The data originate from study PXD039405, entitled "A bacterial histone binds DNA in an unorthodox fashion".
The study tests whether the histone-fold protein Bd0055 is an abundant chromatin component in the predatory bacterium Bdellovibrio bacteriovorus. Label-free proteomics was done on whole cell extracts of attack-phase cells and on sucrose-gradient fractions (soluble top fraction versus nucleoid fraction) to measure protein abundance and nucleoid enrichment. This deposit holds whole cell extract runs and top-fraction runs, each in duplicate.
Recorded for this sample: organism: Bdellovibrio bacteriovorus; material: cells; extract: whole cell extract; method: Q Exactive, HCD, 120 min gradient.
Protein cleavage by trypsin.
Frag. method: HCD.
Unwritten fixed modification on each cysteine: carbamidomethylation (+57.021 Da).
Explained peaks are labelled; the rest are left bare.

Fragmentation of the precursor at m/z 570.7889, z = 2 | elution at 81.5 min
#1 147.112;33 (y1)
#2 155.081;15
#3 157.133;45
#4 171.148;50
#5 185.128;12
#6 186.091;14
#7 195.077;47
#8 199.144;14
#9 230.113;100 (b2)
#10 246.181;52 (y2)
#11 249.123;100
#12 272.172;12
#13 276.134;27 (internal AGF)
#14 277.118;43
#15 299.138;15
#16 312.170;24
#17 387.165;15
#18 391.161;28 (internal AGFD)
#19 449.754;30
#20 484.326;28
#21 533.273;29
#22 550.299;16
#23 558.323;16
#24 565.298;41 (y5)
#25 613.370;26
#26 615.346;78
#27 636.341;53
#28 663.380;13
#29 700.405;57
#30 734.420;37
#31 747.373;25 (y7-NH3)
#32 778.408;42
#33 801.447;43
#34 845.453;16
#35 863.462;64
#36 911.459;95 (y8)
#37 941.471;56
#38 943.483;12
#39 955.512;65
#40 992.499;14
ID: TQFQAGFDVK (prob. 0.95)
PTMs: none
Mass error: +1.9 ppm
Backbone bonds with an ion: 4 of 9
From protein: FecR protein domain-containing protein (B9G79_06095, A0A1Z3N6U7)
Cleavage: one end was not made by the enzyme
Residues whose order the peaks leave open: T1-Q2, F3-A5, G6-D8